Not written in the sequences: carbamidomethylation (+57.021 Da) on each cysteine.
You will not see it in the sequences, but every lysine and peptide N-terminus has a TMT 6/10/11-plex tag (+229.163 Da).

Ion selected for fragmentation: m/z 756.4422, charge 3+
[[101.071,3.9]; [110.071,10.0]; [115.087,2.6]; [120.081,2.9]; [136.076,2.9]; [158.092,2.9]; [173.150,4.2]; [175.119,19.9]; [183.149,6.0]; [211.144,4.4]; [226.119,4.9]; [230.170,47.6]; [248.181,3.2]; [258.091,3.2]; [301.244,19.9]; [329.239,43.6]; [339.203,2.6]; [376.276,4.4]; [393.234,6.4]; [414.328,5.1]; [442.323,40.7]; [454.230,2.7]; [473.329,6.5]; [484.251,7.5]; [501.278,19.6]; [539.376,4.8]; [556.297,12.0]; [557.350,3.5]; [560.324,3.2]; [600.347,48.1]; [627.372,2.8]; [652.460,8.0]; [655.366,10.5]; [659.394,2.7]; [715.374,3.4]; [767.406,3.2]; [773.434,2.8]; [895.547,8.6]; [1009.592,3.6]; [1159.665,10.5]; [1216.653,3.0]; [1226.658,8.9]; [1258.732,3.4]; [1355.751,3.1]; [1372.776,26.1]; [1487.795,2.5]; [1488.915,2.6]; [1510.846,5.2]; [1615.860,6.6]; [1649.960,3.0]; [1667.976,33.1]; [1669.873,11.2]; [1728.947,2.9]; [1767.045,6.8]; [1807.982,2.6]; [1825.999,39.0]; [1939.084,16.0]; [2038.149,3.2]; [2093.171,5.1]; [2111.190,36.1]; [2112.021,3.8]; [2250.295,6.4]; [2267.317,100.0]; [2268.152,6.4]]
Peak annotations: 175.119 is y1 +R; 501.278 is y4 +PQT; 600.347 is y5 +V; 715.374 is y6 +D; 1159.665 is y8 +SK; 1258.732 is y9 +V; 1372.776 is y10 +N; 1487.795 is y11 +D; 1615.860 is y12 +Q; 1728.947 is y13 +I; 1825.999 is y14 +P; 1939.084 is y15 +L; 329.239 is b1 +V; 442.323 is b2 +L; 539.376 is b3 +P; 652.460 is b4 +I; 895.547 is b6 +QD; 1009.592 is b7 +N; 1667.976 is b11; 1767.045 is b12 +V; 158.092 is y1-NH3; 484.251 is y4-NH3; 1355.751 is y10-NH3; 1807.982 is y14-H2O; 1649.960 is b11-H2O; 301.244 is a1; 414.328 is a2; 2267.317 is prec; 183.149 is internal LP-CO; 211.144 is internal LP; 226.119 is internal PQ; 339.203 is internal PIQ; 454.230 is internal PIQD; 560.324 is internal SKD; 659.394 is internal VSKD; 101.071 is Q immonium; 230.170 is intact tag
Peptide: VLPIQDNVSKDVPQTR (high, 99%)
Modified residues: only the fixed ones
Calculated mass: 2266.3051 Da
Mass error: -0.1 ppm
Backbone bonds with an ion: 12 of 15
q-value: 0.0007
Source protein: Protein FAM114A2 (FAM114A2, Q9NRY5)
Protein positions: 66-81
Neutral mass: 2266.305 Da

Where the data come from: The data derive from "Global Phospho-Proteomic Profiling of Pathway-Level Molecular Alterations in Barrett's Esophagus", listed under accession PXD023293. The sample derives from Homo sapiens. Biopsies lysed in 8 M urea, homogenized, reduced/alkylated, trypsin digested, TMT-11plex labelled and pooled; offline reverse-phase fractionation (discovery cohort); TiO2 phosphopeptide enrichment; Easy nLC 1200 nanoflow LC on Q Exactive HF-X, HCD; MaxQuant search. The sample: material: esophageal biopsy; multiplexed: Barrett's esophagus, paired adjacent normal and non-Barrett's control biopsies. Protein cleavage by trypsin. The spectra were recorded on Q Exactive HF-X. Multiply charged fragments may be listed at their singly charged m/z, since the data were charge-deconvoluted.